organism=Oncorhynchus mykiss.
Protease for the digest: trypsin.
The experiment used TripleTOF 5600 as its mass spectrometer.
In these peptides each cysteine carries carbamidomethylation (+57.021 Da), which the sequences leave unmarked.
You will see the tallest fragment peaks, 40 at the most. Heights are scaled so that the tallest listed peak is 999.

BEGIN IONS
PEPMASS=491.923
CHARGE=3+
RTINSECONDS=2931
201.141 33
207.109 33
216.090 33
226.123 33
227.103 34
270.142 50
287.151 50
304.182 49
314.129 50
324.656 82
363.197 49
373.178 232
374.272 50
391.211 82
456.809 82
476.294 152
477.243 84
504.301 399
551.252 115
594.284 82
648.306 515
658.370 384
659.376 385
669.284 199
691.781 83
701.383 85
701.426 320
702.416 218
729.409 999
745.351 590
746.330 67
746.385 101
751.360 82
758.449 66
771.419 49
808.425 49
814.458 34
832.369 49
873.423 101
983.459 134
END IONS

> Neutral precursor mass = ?
A neutral mass of 1472.747 Da follows from (m/z − 1.00728) × 3.

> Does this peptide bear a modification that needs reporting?
No, there is none to report.

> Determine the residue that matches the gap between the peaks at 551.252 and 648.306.
gap=97.054; residue=proline (P); residue mass=97.053

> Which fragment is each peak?
227.103 (int(PE)), 287.151 (b2-NH3), 324.656 (y6^2), 391.211 (b3), 551.252 (y5), 648.306 (y6), 658.370 (b6), 729.409 (b7), 873.423 (y9)

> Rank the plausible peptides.
RFSLPGAPPESMGK (confidence 99%)

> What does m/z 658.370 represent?
For m/z 658.370, the assignment is b6: the first 6 residues (RFSLPG), charge 1+.

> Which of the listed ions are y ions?
y5, y6 and y9.

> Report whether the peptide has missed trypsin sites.
1 in total, after R1.

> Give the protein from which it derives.
Rab GDP dissociation inhibitor (GSONMT00057128001, A0A060XXW6), residues 127 to 140; it is shared, with other genes numbering 3.